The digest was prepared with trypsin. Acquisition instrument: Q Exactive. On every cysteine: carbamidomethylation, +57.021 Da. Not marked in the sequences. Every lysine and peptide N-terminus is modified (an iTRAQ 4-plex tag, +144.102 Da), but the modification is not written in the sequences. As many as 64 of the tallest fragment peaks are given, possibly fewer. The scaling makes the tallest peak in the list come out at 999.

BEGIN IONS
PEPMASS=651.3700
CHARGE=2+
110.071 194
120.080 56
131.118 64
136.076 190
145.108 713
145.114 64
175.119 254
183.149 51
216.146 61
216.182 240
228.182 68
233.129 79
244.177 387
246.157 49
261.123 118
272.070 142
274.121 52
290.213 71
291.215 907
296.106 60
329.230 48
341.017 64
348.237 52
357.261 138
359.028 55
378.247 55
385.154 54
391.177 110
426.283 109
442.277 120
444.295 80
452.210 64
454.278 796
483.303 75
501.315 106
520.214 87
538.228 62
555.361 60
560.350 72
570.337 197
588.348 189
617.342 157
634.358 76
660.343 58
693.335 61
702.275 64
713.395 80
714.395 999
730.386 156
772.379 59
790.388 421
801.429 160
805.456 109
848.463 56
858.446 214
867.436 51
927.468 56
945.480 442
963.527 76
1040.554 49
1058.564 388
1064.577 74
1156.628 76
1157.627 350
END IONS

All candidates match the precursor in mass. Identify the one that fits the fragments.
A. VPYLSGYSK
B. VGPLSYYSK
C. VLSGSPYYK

Answer: C
How many b and y ions match? 4 for A, 4 for B and 14 for C.

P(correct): 99%
Annotated peaks: 136.076 -> imm(Y); 145.108 -> intact tag; 216.182 -> a1; 233.129 -> internal PY-CO; 244.177 -> b1; 261.123 -> internal PY; 291.215 -> y1; 357.261 -> b2; 426.283 -> b3-H2O; 444.295 -> b3; 454.278 -> y2; 483.303 -> b4-H2O; 501.315 -> b4; 560.350 -> a5; 570.337 -> b5-H2O; 588.348 -> b5; 617.342 -> y3; 714.395 -> y4; 801.429 -> y5; 848.463 -> b7; 858.446 -> y6; 927.468 -> y7-H2O; 945.480 -> y7; 1040.554 -> y8-H2O; 1058.564 -> y8